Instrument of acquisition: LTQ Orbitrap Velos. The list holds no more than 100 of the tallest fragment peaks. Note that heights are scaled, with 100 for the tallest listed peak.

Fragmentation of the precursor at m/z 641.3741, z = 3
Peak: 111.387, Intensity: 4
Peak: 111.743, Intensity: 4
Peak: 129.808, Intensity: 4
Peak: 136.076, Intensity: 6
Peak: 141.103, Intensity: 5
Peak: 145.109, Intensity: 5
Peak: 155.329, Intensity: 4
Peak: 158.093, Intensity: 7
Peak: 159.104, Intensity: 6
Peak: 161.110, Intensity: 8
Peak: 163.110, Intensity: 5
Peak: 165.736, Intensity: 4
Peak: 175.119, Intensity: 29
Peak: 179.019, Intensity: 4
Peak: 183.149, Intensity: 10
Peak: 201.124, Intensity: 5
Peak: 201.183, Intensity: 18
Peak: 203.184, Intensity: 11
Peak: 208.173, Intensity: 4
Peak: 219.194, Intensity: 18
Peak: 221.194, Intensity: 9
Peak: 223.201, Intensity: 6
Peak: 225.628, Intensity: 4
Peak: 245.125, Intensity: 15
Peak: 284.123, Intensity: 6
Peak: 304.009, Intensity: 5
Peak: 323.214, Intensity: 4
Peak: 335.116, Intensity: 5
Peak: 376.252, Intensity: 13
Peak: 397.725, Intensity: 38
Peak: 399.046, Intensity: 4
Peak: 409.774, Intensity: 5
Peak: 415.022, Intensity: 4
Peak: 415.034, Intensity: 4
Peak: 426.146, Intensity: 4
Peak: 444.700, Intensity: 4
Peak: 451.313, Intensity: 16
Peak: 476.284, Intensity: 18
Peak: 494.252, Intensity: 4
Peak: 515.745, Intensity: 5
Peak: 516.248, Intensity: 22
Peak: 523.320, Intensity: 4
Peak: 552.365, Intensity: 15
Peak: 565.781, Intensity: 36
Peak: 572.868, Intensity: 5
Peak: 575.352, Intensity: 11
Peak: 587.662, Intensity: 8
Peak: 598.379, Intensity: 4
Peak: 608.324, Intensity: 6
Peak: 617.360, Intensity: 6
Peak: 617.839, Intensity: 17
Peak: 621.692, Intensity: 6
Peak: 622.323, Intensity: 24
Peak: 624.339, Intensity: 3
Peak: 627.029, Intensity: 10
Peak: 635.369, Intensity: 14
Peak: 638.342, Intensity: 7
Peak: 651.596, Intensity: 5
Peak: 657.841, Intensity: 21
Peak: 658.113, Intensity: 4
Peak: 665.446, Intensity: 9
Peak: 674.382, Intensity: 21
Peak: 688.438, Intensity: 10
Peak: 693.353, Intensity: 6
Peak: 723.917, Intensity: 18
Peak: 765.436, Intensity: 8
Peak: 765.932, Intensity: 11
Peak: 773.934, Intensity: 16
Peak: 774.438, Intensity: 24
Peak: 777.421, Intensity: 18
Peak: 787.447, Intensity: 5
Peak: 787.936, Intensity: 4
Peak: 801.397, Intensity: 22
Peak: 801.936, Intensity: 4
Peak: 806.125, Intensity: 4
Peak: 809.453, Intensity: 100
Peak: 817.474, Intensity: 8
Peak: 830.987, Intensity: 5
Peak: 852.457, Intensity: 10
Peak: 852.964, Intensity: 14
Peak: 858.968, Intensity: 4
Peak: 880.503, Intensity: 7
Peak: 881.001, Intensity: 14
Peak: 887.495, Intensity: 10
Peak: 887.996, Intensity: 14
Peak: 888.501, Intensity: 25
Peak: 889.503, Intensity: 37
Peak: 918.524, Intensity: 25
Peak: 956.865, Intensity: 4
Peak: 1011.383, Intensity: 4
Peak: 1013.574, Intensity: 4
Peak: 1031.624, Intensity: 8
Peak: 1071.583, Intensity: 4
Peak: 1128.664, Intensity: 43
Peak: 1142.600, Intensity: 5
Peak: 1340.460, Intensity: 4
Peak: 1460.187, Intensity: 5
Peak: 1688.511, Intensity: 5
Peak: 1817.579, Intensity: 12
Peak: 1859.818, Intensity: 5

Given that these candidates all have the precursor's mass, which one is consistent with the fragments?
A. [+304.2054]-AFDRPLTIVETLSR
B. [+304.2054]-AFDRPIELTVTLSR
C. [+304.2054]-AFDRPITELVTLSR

Answer: C
Looking at matched b and y ions, we get 14 for A, 15 for B and 18 for C.

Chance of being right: 0.99
Interpreted peaks:
175.119  y1+
476.284  y4+
575.352  y5+
688.438  y6+
817.474  y7+
918.524  y8+
1031.624  y9+
1128.664  y10+
773.934  y13++
376.252  b1+
523.320  b2+
638.342  b3+
397.725  b4++
617.839  b8++
674.382  b9++
723.917  b10++
774.438  b11++
830.987  b12++
158.093  y1-NH3+
245.125  y2-NH3+
777.421  b4-NH3+
765.436  b11-H2O++
765.932  b11-NH3++
635.369  prec-H2O+++